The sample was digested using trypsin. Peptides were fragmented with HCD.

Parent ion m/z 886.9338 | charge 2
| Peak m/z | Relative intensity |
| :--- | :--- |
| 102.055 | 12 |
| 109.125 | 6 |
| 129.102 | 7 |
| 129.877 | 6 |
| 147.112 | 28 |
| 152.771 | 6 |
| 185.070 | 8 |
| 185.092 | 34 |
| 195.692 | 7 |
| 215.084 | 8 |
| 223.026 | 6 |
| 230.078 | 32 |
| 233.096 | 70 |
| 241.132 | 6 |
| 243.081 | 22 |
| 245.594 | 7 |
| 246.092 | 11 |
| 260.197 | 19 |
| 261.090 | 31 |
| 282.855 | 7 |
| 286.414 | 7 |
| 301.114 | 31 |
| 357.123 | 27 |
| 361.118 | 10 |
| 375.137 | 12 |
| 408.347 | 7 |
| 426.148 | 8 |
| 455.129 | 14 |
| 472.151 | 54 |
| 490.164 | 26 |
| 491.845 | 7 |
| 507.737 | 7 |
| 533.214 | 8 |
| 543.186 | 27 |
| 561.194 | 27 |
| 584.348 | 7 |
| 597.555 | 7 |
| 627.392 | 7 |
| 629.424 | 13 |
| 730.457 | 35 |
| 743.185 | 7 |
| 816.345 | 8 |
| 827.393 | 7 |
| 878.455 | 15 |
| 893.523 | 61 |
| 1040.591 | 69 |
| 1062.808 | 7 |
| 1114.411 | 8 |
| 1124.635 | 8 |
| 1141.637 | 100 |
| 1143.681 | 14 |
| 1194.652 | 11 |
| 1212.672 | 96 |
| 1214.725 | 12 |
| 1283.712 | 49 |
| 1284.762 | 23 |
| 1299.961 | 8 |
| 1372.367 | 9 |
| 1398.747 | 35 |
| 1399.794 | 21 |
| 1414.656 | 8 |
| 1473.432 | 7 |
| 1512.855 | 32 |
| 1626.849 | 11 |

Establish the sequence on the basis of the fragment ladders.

In neutral form, the 2+ precursor at m/z 886.9338 has a mass of 1771.853 Da.

For the y series, read from the C-terminus and start from water plus a proton (19.018):
y1 147.112: +128.094 = K
y2 260.197: +113.085 = L/I
y ion 730.457: +470.260 = a stretch of undetermined residues
y ion 893.523: +163.066 = Y
y ion 1040.591: +147.068 = F
y ion 1141.637: +101.046 = T
y ion 1212.672: +71.035 = A
y ion 1283.712: +71.040 = A
y ion 1398.747: +115.035 = D
Delta (MH+ - last y): 374.11 = a stretch of undetermined residues

b series | from N-terminus | start H+ (1.007):
b2 261.090: +260.083 = a gap that may be E + M (this step gives no order)
b3 375.137: +114.047 = N
b4 490.164: +115.027 = D
b5 561.194: +71.030 = A

These singly charged ions give only part of the sequence: <gap 260.083>NDAATFY<gap 470.260>LK. L is written for L/I.

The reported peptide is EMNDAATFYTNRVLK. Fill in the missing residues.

The gap of 260.083 is EM, calculated 260.083.
The gap of 470.260 is TNRV, calculated 470.260.
The whole peptide comes to 1771.856 Da, against 1771.853 measured.

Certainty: 99%
Interpreted peaks: 102.055 -> a1, 129.102 -> y1-H2O, 147.112 -> y1, 230.078 -> internal ND, 233.096 -> a2, 243.081 -> b2-H2O, 246.092 -> internal MN, 260.197 -> y2, 261.090 -> b2, 301.114 -> internal NDA, 357.123 -> b3-H2O, 361.118 -> internal MND, 375.137 -> b3, 472.151 -> b4-H2O, 490.164 -> b4, 543.186 -> b5-H2O, 561.194 -> b5, 730.457 -> y6, 893.523 -> y7, 1040.591 -> y8, 1141.637 -> y9, 1194.652 -> y10-H2O, 1212.672 -> y10, 1283.712 -> y11, 1398.747 -> y12